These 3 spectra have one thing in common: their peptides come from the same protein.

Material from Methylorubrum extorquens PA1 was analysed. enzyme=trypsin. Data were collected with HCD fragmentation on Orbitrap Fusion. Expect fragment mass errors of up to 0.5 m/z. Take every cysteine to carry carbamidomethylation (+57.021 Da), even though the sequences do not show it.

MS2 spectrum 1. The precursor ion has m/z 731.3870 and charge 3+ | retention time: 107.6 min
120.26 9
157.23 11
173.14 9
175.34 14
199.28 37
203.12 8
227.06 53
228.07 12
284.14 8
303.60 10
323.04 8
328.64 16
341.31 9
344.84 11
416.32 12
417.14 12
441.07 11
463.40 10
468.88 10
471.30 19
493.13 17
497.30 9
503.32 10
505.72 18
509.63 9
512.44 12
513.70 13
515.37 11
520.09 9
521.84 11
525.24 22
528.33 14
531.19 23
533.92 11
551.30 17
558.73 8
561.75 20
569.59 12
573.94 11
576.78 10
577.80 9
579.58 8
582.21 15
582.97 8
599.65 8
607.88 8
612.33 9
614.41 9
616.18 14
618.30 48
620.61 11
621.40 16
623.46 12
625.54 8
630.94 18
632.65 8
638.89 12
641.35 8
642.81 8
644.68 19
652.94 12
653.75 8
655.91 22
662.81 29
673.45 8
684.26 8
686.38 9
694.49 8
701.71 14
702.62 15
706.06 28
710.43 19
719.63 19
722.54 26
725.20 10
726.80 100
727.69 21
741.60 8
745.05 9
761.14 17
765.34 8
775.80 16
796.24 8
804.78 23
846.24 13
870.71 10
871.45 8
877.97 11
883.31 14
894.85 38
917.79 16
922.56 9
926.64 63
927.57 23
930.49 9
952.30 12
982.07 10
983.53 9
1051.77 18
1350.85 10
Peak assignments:
175.34,y1
416.32,y3
922.56,y7
1051.77,y8
1350.85,y11
726.80,y12(2+)
804.78,y14(2+)
877.97,y15(2+)
926.64,y16(2+)
983.53,y17(2+)
227.06,b2
341.31,b3
741.60,b7
199.28,a2
618.30,y10(2+) or y16(3+)
120.26,imm. F
Call: ILNPM(+15.99)GVTDAIEFLMDKLR (0.99)

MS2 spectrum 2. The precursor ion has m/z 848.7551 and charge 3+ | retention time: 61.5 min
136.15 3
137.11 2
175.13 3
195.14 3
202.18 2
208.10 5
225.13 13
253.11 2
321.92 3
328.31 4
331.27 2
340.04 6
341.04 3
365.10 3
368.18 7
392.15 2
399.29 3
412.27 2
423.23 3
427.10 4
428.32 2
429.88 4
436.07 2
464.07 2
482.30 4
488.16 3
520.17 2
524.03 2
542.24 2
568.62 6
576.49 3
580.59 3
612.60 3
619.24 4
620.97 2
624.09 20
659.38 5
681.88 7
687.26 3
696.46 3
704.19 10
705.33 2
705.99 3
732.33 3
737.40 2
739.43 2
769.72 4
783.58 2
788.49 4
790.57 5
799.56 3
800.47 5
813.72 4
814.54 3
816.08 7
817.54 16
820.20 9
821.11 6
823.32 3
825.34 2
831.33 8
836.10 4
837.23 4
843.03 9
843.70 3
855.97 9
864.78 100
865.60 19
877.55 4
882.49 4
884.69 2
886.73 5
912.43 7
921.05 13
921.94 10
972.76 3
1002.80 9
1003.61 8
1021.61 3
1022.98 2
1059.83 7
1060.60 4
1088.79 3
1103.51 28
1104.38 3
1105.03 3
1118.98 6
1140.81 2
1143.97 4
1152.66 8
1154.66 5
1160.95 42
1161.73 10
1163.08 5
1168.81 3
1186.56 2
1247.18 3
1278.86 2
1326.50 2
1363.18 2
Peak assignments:
175.13,y1
331.27,y2
624.09,y10(2+)
816.08,y14(2+)
864.78,y15(2+)
921.05,y16(2+)
1002.80,y17(2+)
1103.51,y19(2+)
1160.95,y20(2+)
820.20,y21(3+)
225.13,b2
340.04,b3
427.10,b4
704.19,b6
817.54,b7
843.03,precursor-18(3+)
136.15,imm. Y
705.33,b6 M+1
Call: SHDSNYLPGPDDIYISPTQIRR (0.99)

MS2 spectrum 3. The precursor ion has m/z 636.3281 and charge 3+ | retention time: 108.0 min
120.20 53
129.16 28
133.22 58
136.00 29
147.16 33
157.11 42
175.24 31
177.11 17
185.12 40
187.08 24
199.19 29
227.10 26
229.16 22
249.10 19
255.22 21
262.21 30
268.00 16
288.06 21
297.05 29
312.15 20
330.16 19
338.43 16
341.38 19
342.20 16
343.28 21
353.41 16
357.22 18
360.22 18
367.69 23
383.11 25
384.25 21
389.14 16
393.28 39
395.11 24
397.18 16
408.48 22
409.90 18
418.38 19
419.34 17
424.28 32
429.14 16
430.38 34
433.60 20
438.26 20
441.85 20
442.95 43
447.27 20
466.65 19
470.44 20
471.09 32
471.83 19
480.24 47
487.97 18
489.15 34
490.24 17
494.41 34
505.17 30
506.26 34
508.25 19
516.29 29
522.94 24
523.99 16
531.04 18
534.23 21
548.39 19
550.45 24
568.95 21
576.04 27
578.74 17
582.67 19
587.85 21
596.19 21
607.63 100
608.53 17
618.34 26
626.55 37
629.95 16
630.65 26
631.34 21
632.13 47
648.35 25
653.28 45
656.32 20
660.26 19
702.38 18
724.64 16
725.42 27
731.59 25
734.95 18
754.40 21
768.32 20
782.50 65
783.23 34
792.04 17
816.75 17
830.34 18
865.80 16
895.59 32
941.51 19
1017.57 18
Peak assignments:
147.16,y1
262.21,y2
393.28,y3
506.26,y4
653.28,y5
782.50,y6
895.59,y7
341.38,b3
438.26,b4
626.55,b6
725.42,b7
941.51,b9
471.09,b9(2+)
199.19,a2
630.65,precursor-18(3+)
120.20,imm. F
Call: ILNPMGVTDAIEFLMDK (0.99)

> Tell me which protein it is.
Transcription termination factor Rho (rho, A0A2N9AUW6).

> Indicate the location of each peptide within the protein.
SHDSNYLPGPDDIYISPTQIRR (136-157), ILNPMGVTDAIEFLMDK (455-471), ILNPMGVTDAIEFLMDKLR (455-473).

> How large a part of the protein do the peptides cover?
Together they cover 41 out of 487 residues (8%).